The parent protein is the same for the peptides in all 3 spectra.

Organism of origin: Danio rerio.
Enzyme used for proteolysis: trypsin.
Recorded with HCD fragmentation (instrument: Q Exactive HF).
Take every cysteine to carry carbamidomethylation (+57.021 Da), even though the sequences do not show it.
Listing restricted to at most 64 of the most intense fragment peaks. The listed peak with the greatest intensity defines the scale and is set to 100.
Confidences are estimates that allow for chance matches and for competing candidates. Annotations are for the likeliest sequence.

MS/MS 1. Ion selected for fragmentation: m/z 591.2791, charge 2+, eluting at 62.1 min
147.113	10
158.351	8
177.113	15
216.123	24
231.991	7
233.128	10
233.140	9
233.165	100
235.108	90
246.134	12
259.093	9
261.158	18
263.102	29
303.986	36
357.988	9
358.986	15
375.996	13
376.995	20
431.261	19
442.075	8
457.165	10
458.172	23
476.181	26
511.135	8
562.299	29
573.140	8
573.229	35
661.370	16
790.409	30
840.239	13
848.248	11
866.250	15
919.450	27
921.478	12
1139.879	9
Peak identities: 147.11: y1 | 431.26: y4 | 562.30: y5 | 661.37: y6 | 790.41: y7 | 919.45: y8 | 263.10: b2 | 235.11: a2
Possible sequences:
#1 DFEEVMGQVK, probability 0.99

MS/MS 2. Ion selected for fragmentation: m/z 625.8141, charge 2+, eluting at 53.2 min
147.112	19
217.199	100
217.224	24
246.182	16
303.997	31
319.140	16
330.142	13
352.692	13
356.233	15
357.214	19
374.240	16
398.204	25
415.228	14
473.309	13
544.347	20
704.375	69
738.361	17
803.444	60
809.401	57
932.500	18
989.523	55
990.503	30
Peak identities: 147.11: y1 | 246.18: y2 | 374.24: y3 | 473.31: y4 | 544.35: y5 | 704.38: y6 | 352.69: y6^2+ | 803.44: y7 | 932.50: y8 | 989.52: y9 | 319.14: b4 | 356.23: y3-H2O | 357.21: y3-NH3
Possible sequences:
#1 GGFGEVCAVQVK, probability 0.99

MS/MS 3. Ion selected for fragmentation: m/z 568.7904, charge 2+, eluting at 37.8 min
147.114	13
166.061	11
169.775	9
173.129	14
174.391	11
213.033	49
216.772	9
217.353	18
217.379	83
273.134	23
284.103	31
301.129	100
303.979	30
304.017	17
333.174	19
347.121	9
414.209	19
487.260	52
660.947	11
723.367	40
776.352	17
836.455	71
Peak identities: 147.11: y1 | 333.17: y3 | 723.37: y6 | 836.46: y7 | 487.26: y8^2+ | 301.13: b2 | 414.21: b3 | 273.13: a2
Possible sequences:
#1 YHIYNIGEK, probability 0.99

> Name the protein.
Rhodopsin kinase grk7a (grk7a, Q49HM9).

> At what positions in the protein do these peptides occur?
DFEEVMGQVK (137-146), GGFGEVCAVQVK (195-206), YHIYNIGEK (273-281).

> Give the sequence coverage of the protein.
31 of 549 residues (6%).